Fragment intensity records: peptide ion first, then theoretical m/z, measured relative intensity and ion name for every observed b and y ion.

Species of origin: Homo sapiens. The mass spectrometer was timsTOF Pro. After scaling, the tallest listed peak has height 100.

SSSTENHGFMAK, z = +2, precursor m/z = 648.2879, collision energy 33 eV
218.1499	84	y2
349.1904	85	y3
492.1936	55	b5
496.2588	37	y4
553.2803	100	y5
690.3392	49	y6
743.2955	69	b7
800.3170	60	b8
804.3821	53	y7
933.4247	74	y8
947.3854	53	b9
1034.4724	53	y9
1078.4258	55	b10
1121.5044	36	y10
1149.4629	33	b11

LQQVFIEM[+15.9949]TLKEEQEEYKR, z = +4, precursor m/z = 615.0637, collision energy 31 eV
242.1499	90	b2
466.2773	44	y3
469.2769	49	b4
555.7567	73	y8^2
595.3198	38	y4
616.3453	60	b5
676.3463	67	y10^2
724.3624	48	y5
726.8701	73	y11^2
852.4210	55	y6
864.9091	62	y13^2
867.4426	67	b14^2
921.4511	100	y14^2
1110.5062	34	y8

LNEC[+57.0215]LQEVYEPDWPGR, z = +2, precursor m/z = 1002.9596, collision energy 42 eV
329.1932	95	y3
517.2075	45	b4
727.3522	91	y6
758.3502	80	b6
856.3948	50	y7
1019.4581	100	y8
1149.5245	38	b9
1278.5671	46	b10
1375.6277	10	y11

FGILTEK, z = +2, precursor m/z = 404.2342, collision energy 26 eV
276.1554	51	y2
318.1812	51	b3
377.2031	75	y3
490.2871	58	y4
603.3712	75	y5
660.3926	100	y6

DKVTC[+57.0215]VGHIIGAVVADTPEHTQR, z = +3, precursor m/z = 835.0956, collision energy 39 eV
244.1292	61	b2
343.1976	39	b3
384.1934	70	y6^2
449.2160	67	b8^2
492.2307	100	y8^2
505.7580	92	b9^2
541.2841	74	y4
577.2834	33	y10^2
590.8108	46	b11^2
604.2759	47	b5
626.3293	53	b12^2
626.8177	62	y11^2
675.8635	62	b13^2
703.3444	42	b6
725.3978	70	b14^2
760.3658	46	b7
767.3795	56	y6
818.4298	62	b16^2
868.4272	6	y7
868.9536	29	b17^2
897.4247	42	b8
900.9712	49	y17^2
983.4541	46	y8
1010.5088	47	b9
1030.5208	48	y19^2
1054.4912	56	y9
1081.0446	43	y20^2
1153.5596	38	y10
1180.6143	50	b11
1380.6866	60	y13
1449.7882	29	b14

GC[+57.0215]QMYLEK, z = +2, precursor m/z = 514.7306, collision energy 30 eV
218.0594	31	b2
276.1554	34	y2
346.1180	21	b3
389.2395	52	y3
477.1584	43	b4
552.3028	72	y4
683.3433	100	y5
811.4019	92	y6

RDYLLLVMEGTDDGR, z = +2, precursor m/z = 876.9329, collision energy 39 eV
232.1404	59	y2
347.1674	100	y3
548.2827	25	b4
620.2634	69	y6
661.3668	54	b5
774.4509	36	b6
1004.5598	35	b8
1092.4990	25	y10
1133.6023	26	b9
1521.7253	32	b13

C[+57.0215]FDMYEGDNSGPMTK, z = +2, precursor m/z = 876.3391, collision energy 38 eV
423.1333	81	b3
620.3073	86	y6
734.3502	100	y7
906.3986	79	y9
1035.4412	89	y10
1198.5045	79	y11

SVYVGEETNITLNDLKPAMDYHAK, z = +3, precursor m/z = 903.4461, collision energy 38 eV
350.1711	26	b3
449.2395	28	b4
635.3035	36	b6
758.3848	52	y13^2
835.3767	22	y7
865.3938	31	b8
972.9960	20	y17^2
1037.5173	31	y18^2
1038.5195	41	b19^2
1060.5244	35	y9
1130.5493	100	y20^2
1173.6085	37	y10
1177.5647	67	b21^2
1180.0836	55	y21^2

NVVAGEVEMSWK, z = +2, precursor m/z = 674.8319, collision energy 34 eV
214.1186	21	b2
313.1870	70	b3
333.1921	14	y2
384.2242	31	b4
420.2242	39	y3
551.2646	74	y4
669.3566	29	b7
680.3073	14	y5
779.3756	23	y6
908.4182	40	y7
965.4397	63	y8
1036.4768	100	y9
1135.5452	93	y10

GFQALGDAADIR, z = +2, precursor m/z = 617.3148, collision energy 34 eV
288.2030	100	y2
333.1557	85	b3
403.2299	32	y3
404.1928	47	b4
474.2671	29	y4
517.2769	38	b5
545.3042	28	y5
660.3311	34	y6
717.3526	82	y7
830.4366	39	y8
901.4738	40	y9
1029.5323	23	y10

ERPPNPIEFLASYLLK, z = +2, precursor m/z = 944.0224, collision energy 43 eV
623.3763	27	y5
694.4134	42	y6
807.4975	100	y7
933.4789	52	b8
1080.5472	43	b9
1514.7638	64	b13
1601.8938	25	y14